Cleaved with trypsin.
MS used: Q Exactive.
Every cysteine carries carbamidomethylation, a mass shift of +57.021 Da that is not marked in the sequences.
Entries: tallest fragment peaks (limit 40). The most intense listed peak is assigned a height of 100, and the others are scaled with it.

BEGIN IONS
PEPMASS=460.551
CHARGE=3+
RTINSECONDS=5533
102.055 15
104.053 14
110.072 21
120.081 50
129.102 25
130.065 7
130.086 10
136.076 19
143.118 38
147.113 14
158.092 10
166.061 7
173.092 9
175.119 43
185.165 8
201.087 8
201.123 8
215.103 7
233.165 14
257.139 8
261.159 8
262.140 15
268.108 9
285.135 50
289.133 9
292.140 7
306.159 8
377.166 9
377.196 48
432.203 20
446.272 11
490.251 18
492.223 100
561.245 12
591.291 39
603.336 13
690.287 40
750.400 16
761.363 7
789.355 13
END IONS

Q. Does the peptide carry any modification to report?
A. No reportable modification.

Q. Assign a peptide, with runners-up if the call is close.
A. FHFEEVVDAMR
How sure: 99%

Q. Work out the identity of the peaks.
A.
mz,ion
175.12,y1
306.16,y2
377.20,y3
492.22,y4
591.29,y5
285.14,b2
432.20,b3
561.25,b4
690.29,b5
789.36,b6
158.09,y1-NH3
289.13,y2-NH3
257.14,a2
761.36,a6
215.10,VD internal
102.06,imm(E)
104.05,imm(M)
110.07,imm(H)
120.08,imm(F)

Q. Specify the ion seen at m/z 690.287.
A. Peak m/z 690.287 -> b5: the first 5 residues (FHFEE), charge 1+.

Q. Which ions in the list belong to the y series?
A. y1, y2, y3, y4 and y5.

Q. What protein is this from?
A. Synaptic vesicle membrane protein VAT-1 homolog (VAT1, E6ZHC8), residues 365 to 375.